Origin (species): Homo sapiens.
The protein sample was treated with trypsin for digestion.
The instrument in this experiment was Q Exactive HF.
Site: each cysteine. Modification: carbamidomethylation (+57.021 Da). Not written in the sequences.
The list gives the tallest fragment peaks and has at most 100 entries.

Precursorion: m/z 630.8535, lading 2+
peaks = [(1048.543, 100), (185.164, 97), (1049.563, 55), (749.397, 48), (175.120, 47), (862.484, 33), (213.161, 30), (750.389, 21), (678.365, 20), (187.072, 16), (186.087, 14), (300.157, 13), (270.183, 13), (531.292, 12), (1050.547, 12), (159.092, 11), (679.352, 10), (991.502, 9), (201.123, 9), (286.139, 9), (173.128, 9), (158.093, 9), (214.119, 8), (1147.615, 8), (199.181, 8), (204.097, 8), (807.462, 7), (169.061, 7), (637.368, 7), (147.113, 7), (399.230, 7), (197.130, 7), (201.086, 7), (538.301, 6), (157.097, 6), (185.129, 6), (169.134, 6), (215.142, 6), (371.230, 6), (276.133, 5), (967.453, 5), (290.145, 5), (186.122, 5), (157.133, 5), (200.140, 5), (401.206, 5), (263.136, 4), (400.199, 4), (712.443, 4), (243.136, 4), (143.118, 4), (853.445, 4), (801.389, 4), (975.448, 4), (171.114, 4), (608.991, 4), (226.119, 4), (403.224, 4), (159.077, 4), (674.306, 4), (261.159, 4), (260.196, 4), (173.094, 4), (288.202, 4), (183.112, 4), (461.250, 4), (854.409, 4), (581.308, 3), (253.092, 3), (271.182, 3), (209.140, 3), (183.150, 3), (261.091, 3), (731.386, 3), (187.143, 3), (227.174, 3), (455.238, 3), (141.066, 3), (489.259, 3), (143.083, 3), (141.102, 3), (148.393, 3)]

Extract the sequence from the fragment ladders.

Precursor at m/z 630.8535 and 2+, hence neutral mass 1259.692 Da.

y fragments, read from the C-terminus, starting with one water and one proton (19.018):
y1 175.120: +156.102 = R
y2 290.145: +115.025 = D
y3 403.224: +113.079 = L/I
y4 531.292: +128.068 = Q
y5 678.365: +147.073 = F
y6 749.397: +71.032 = A
y7 862.484: +113.087 = L/I
y9 1048.543: +186.059 = possibly A + D, or E + G
y10 1147.615: +99.072 = V
Step from the last y ion to MH+: 113.08 = L/I

b series | from N-terminus | start H+ (1.007):
b2 213.161: +212.154 = possibly L/I + V
b3 270.183: +57.022 = G
b4 399.230: +129.047 = E

We match the spectrum to LVGEIAFQLDR, calculated mass 1259.687 Da. The mass differences alone cannot distinguish L from I.

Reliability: 99%
Fragment annotation: 1048.543 (y9), 185.164 (a2), 749.397 (y6), 175.120 (y1), 862.484 (y7), 213.161 (b2), 678.365 (y5), 187.072 (int. GE), 300.157 (int. GEI), 270.183 (b3), 531.292 (y4), 991.502 (y8), 286.139 (int. VGE), 158.093 (y1-NH3), 1147.615 (y10), 169.061 (int. GE-H2O), 399.230 (b4), 157.097 (int. VG), 185.129 (int. IA), 215.142 (int. EI-CO), 371.230 (a4), 276.133 (int. FQ), 290.145 (y2), 157.133 (int. IA-CO), 243.136 (int. EI), 403.224 (y3), 159.077 (int. GE-CO), 731.386 (y6-H2O)